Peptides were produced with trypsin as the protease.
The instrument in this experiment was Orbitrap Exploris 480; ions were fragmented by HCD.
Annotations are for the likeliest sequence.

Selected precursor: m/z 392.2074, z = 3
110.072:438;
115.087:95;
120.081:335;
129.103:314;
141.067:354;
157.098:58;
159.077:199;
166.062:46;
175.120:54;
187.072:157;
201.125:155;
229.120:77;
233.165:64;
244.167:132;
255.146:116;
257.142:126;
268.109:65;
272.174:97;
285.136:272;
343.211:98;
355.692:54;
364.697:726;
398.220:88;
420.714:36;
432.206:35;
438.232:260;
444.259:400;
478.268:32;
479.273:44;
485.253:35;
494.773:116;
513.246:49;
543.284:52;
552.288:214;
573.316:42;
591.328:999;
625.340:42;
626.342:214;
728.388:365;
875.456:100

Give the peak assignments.
y(1): 175.120
y(2): 272.174
y(3): 343.211
y(4): 444.259
y(5): 591.328
y(6): 728.388
y(6)++: 364.697
y(7): 875.456
y(7)++: 438.232
y(8)++: 494.773
y(9)++: 552.288
b(2): 187.072
y(2)-NH3: 255.146
y(5)-H2O: 573.316
y(6)-H2O++: 355.692
y(9)-H2O++: 543.284
a(2): 159.077
DL-CO internal: 201.125
DL internal: 229.120
FH-CO internal: 257.142
FH internal: 285.136
LFH internal: 398.220
FHF internal: 432.206
DLFH internal: 513.246
imm(H): 110.072
imm(F): 120.081

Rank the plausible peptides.
ADLFHFTAPR
Confidence in the match: 0.99

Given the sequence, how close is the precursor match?
The calculated value is m/z 392.2050, and the resulting error is +6.2 ppm.

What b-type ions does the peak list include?
b2.

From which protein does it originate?
Aminotransferase (C3Y92_06710, A0A4V0YQN7, Solidesulfovibrio carbinolicus), residues 296 to 305.